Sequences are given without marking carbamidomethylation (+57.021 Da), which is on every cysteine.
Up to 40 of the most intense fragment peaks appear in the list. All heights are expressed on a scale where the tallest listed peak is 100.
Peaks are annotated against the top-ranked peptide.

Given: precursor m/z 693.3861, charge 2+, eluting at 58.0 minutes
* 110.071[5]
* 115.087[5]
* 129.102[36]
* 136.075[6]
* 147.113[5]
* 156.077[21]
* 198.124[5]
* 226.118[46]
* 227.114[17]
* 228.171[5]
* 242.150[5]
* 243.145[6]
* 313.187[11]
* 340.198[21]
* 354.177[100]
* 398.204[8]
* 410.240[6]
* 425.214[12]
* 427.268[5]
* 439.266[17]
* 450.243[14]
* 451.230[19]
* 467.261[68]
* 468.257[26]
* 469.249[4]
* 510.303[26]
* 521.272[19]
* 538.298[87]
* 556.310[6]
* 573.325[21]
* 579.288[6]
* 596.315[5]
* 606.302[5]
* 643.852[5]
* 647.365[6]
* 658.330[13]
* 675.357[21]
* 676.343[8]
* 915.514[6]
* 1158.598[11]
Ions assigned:
- y1-H2O, 129.102
- y5, 573.325
- y11, 1158.598
- y9, 915.514
- b2, 228.171
- y1, 147.113
- y12++, 643.852
Call: VKDQGSVVPESLK (90%)
Chemical formula: C60H104N16O21; Theoretical neutral mass: 1384.7562 Da; Precursor mass error: +1.0 ppm; Share of listed intensity explained: 12%; Backbone bonds with an ion: 5 of 12; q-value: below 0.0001; Protein match: Microtubule-associated protein 6 (MAP6, Q96JE9); Residues: 548-560; Observed mass: 1384.758 Da

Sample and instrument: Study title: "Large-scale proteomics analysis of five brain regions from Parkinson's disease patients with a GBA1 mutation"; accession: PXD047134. The specimen is from Homo sapiens. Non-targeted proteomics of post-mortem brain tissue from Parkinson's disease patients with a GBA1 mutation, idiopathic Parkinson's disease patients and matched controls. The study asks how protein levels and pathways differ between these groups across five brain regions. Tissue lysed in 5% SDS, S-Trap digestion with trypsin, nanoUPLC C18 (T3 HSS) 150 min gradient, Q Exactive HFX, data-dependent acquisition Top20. Sample details: material: brain tissue; clinical group: idiopathic Parkinson's disease. Digest: trypsin. Fragmentation was done with HCD.